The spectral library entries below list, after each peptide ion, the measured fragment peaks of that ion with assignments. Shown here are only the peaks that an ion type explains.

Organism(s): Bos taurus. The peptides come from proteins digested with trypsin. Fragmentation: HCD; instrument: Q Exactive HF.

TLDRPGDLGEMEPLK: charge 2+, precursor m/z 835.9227
(129.102,34) (y1-H2O)
(130.085,14) (y1-NH3)
(147.113,56) (y1)
(187.144,14) (a2)
(215.141,14) (b2)
(260.196,29) (y2)
(357.250,88) (y3)
(468.281,9) (y4-H2O)
(486.268,17) (b4)
(527.759,7) (b10²⁺)
(593.282,8) (b11²⁺)
(617.327,10) (y5)
(671.343,15) (y12²⁺)
(728.850,6) (y13²⁺)
(755.368,34) (b7)
(826.911,9) (prec-H2O²⁺)
(868.454,7) (b8)
(916.476,15) (y8)
(1054.515,40) (b10)
(1157.563,9) (a11)
(1185.558,38) (b11)
(1286.609,40) (a12)
(1314.600,100) (b12)
(1524.733,14) (b14)
(1525.744,15) (b14 iso1)
Match confidence: firm, 99%

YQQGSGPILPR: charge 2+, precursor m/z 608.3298
(136.076,72) (Y immonium)
(175.119,35) (y1)
(255.146,9) (y2-NH3)
(272.172,29) (y2)
(275.104,12) (b2-NH3)
(292.130,35) (b2)
(385.255,14) (y3)
(453.760,15) (y9-H2O²⁺)
(517.791,14) (y10-H2O²⁺)
(595.391,16) (y5)
(652.413,22) (y6)
(739.447,17) (y7)
(796.467,77) (y8)
(906.515,8) (y9-H2O)
(907.497,24) (y9-NH3)
(924.525,100) (y9)
(1035.559,18) (y10-NH3)
Match confidence: firm, 99%

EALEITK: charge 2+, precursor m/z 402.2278
(129.102,39) (y1-H2O)
(130.086,22) (y1-NH3)
(147.113,60) (y1)
(173.092,47) (a2)
(183.076,24) (b2-H2O)
(201.087,23) (b2)
(230.150,21) (y2-H2O)
(248.160,100) (y2)
(296.161,21) (b3-H2O)
(302.188,5) (y5²⁺)
(314.169,8) (b3)
(361.243,54) (y3)
(425.198,7) (b4-H2O)
(472.276,42) (y4-H2O)
(490.289,72) (y4)
(603.379,40) (y5)
(674.403,8) (y6)
Match confidence: firm, 99%

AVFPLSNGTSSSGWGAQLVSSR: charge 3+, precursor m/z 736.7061
(120.081,62) (F immonium)
(143.118,21) (a2)
(159.092,85) (W immonium)
(171.113,36) (b2)
(175.119,97) (y1)
(262.152,9) (y2)
(318.179,11) (b3)
(349.183,41) (y3)
(448.253,51) (y4)
(493.273,10) (y9-H2O²⁺)
(561.334,44) (y5)
(689.391,45) (y6)
(760.432,26) (y7)
(800.425,11) (y8-NH3)
(817.451,100) (y8)
(1003.538,19) (y9)
(1060.542,21) (y10)
(1061.525,13) (b11)
(1147.583,11) (y11)
(1321.637,10) (y13)
Match confidence: firm, 99%

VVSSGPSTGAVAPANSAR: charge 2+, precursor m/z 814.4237
(155.080,6) (int(GP))
(171.149,38) (a2)
(175.118,28) (y1)
(187.106,5) (int(VS))
(199.144,32) (b2)
(242.113,12) (int(SGP))
(246.155,6) (y2)
(268.164,5) (b3-H2O)
(286.174,7) (b3)
(329.142,4) (int(SSGP))
(331.158,5) (int(VSSG))
(355.193,4) (b4-H2O)
(430.225,6) (b5)
(513.261,7) (int(PSTGAV))
(599.813,15) (y13²⁺)
(600.311,15) (y13²⁺ iso1)
(615.318,87) (y6)
(669.325,6) (y7-NH3)
(686.356,100) (y7)
(785.427,51) (y8)
(843.414,6) (b10)
(856.460,25) (y9)
(913.484,93) (y10)
(1014.527,40) (y11)
(1101.551,18) (y12)
(1198.616,49) (y13)
(1255.641,29) (y14)
(1429.703,30) (y16)
Match confidence: firm, 99%